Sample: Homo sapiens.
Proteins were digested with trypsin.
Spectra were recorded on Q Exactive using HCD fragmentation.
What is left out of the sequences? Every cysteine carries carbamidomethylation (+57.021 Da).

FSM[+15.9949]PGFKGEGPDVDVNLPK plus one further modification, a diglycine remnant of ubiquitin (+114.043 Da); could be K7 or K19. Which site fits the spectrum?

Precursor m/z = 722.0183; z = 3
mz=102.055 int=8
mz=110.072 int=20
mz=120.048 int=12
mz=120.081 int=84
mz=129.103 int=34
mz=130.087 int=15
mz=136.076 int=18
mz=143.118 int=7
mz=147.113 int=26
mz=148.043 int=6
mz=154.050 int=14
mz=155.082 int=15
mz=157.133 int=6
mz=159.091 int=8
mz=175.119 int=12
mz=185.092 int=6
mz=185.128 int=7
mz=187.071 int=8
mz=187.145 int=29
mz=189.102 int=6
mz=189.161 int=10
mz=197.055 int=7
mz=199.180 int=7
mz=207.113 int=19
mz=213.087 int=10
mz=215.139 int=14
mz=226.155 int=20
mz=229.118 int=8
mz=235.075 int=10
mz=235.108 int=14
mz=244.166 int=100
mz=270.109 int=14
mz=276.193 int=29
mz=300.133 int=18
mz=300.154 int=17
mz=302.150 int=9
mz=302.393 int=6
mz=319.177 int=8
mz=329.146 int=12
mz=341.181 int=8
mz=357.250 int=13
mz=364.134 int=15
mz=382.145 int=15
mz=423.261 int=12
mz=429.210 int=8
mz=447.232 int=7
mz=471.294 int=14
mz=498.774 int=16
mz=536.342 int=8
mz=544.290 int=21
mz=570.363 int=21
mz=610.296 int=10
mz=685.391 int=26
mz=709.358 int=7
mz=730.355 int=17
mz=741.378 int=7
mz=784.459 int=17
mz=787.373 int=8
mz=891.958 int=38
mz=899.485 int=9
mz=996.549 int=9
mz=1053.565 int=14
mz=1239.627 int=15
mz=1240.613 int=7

The assignment to K7 agrees with y1 at 147.113, y2 at 244.166 and y6 at 685.391, while the assignment to K19 does not. The site is K7: FSM[+15.9949]PGFK[+114.0429]GEGPDVDVNLPK.

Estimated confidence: 0.99
Peaks accounted for:
- 147.113: y1
- 244.166: y2
- 357.250: y3
- 471.294: y4
- 570.363: y5
- 685.391: y6
- 784.459: y7
- 899.485: y8
- 996.549: y9
- 498.774: y9++
- 1053.565: y10
- 1239.627: y12
- 891.958: y16++
- 235.108: b2
- 382.145: b3
- 129.103: y1-H2O
- 130.087: y1-NH3
- 226.155: y2-H2O
- 364.134: b3-H2O
- 207.113: a2
- 155.082: internal PG
- 185.092: internal PD-CO
- 187.071: internal GE
- 213.087: internal PD
- 235.075: internal SM[+15.9949]
- 270.109: internal GPD
- 302.150: internal PGF
- 329.146: internal DVN
- 429.210: internal K[+114.0429]GE
- 544.290: internal PGFK[+114.0429]
- 730.355: internal PGFK[+114.0429]GE
- 102.055: E immonium
- 120.081: F immonium